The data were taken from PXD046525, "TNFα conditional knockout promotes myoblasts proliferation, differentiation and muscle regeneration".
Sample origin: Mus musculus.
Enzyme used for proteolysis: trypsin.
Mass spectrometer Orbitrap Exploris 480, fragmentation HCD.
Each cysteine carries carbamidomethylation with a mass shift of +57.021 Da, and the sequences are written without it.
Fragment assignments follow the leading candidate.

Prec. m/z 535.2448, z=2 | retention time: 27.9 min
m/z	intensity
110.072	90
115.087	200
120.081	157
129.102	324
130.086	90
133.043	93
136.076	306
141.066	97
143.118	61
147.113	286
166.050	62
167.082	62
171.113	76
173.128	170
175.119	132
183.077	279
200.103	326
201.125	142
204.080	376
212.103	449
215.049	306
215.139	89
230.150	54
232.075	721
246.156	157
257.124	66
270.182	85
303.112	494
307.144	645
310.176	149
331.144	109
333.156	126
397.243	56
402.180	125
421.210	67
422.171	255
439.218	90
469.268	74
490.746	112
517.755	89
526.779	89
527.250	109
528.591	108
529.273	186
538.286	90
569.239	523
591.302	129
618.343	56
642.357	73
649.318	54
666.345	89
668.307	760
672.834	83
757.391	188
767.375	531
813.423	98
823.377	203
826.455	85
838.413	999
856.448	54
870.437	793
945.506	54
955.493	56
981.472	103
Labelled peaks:
mz,ion
147.113,y1
307.144,y2
422.171,y3
569.239,y4
668.307,y5
767.375,y6
838.413,y7
232.075,b2
303.112,b3
402.180,b4
129.102,y1-H2O
130.086,y1-NH3
204.080,a2
143.118,internal AV-CO
171.113,internal AV
270.182,internal AVV
331.144,internal CAV
120.081,imm(F)
133.043,imm(C(cam))
Putative peptide: ACAVVFDCK
Match probability: 99%
Not ruled out: none
Molecular formula: C45H72N12O14S2
Calculated mass: 1068.4732 Da
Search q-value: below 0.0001
Observed mass: 1068.475 Da
Residues whose order the peaks leave open: A1-C2
Another precursor seems to contribute: AQGFQVEYK, 2+, precursor 535.27. Ions: b2 200.103, b3 257.124, y2 310.176, y3 439.218, y4 538.286, y5 666.345, y7 870.437